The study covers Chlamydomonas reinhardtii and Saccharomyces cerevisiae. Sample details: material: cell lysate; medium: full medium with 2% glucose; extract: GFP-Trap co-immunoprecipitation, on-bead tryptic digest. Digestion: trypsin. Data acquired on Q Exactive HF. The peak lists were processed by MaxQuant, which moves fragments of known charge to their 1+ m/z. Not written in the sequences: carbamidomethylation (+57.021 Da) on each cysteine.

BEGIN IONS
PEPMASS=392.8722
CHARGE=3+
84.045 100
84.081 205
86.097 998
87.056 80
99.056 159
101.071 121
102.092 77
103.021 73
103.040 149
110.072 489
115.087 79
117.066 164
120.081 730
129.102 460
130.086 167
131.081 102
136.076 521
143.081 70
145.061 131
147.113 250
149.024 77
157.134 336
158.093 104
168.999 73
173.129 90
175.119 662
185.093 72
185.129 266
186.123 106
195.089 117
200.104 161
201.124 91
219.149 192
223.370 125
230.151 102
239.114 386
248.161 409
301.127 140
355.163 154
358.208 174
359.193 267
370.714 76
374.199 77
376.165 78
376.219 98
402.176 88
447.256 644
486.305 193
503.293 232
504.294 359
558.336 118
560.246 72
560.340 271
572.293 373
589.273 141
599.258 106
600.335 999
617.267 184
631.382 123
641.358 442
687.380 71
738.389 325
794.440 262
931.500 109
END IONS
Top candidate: GSTHYALAQTK 0.99
PTMs: none; Calculated mass: 1175.5935 Da; Precursor error: +1.1 ppm; Intensity explained: 45%; Backbone bonds with an ion: 9 of 10; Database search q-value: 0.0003; Taxon: Saccharomyces cerevisiae; Observed mass: 1175.595 Da; Residues whose order the peaks leave open: G1-S2
Peak identities:
| m/z | ion |
|---|---|
| 147.113 | y1 |
| 248.161 | y2 |
| 376.219 | y3 |
| 447.256 | y4 |
| 560.340 | y5 |
| 631.382 | y6 |
| 794.440 | y7 |
| 931.500 | y8 |
| 145.061 | b2 |
| 617.267 | b6 |
| 129.102 | y1-H2O |
| 130.086 | y1-NH3 |
| 230.151 | y2-H2O |
| 358.208 | y3-H2O |
| 359.193 | y3-NH3 |
| 599.258 | b6-H2O |
| 117.066 | a2 |
| 589.273 | a6 |
| 402.176 | int(THY) |
| 84.045 | imm(Q-NH3) |
| 84.081 | imm(K-NH3) |
| 86.097 | imm(L/I) |
| 101.071 | imm(Q) |
| 110.072 | imm(H) |
| 136.076 | imm(Y) |